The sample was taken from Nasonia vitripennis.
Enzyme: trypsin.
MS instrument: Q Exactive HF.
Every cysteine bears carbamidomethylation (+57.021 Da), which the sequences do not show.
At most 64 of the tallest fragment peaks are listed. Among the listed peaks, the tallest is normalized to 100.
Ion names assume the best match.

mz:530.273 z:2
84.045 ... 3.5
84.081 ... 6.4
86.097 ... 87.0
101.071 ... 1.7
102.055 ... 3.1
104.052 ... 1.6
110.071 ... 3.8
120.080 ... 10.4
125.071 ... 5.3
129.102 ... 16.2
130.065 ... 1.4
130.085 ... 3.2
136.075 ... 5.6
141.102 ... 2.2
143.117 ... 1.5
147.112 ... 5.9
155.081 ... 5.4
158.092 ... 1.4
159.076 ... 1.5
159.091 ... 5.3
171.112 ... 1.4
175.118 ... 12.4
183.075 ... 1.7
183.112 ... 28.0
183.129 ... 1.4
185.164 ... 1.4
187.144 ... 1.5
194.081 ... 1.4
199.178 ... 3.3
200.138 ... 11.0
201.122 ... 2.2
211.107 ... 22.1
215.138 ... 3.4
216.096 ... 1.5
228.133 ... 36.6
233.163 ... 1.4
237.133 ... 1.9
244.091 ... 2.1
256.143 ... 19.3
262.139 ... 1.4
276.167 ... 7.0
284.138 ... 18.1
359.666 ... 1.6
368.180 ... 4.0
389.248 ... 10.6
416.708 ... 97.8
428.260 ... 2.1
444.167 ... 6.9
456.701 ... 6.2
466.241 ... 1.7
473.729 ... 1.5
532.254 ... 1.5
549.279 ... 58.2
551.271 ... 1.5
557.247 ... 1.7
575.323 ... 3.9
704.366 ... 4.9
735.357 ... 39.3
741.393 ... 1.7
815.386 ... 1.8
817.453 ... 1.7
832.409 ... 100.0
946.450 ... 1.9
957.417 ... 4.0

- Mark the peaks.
  175.12 y1; 276.17 y2; 389.25 y3; 549.28 y4; 735.36 y5; 368.18 y5²⁺; 832.41 y6; 416.71 y6²⁺; 946.45 y7; 473.73 y7²⁺; 228.13 b2; 158.09 y1-NH3; 532.25 y4-NH3; 359.67 y5-NH3²⁺; 815.39 y6-NH3; 211.11 b2-NH3; 200.14 a2; 187.14 internal IT-CO; 215.14 internal IT; 256.14 internal PW-CO; 284.14 internal PW; 444.17 internal PWC; 557.25 internal PWCI; 86.10 L/I immonium; 159.09 W immonium

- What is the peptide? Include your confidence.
  - LNPWCITR 99%

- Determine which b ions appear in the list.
  b2.

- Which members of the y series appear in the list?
  y1, y2, y3, y4, y5, y6 and y7.

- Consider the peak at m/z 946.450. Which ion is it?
  m/z 946.450 corresponds to y7, i.e. the last 7 residues (NPWCITR), charge 1+.